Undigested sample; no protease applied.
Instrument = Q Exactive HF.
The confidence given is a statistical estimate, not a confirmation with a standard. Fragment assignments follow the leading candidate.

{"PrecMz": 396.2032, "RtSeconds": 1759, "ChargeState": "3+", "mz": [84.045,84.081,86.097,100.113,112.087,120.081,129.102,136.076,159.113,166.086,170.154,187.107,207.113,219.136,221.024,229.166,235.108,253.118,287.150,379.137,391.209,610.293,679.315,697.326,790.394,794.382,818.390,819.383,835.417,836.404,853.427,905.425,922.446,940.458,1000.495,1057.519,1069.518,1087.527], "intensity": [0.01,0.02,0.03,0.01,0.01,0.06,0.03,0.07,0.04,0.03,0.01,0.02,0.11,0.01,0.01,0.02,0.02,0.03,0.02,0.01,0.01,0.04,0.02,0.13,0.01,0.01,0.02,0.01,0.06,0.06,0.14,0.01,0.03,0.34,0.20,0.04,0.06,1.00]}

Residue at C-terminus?
Phenylalanine (F).

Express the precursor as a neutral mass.
Take the m/z, subtract 1.00728, multiply what remains by 3, and you get 1185.588 Da.

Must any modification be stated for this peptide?
No, nothing to report.

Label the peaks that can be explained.
166.09 is y1 +F, 253.12 is y2 +S, 610.29 is y6, 697.33 is y7 +S, 853.43 is y8 +R, 1000.50 is y9 +F, 1087.53 is y10 +S, 187.11 is b2 +VS, 235.11 is y2-H2O, 391.21 is y3-H2O, 679.32 is y7-H2O, 835.42 is y8-H2O, 836.40 is y8-NH3, 1069.52 is y10-H2O, 159.11 is a2, 112.09 is immonium R-NH3, 120.08 is immonium F

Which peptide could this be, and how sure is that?
VSFRSGGSRSF (firm)

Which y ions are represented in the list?
y1, y2, y6, y7, y8, y9 and y10.

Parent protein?
Keratin, type II cytoskeletal 5 (KRT5, P13647), residues 7 to 17.

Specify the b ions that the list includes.
b2.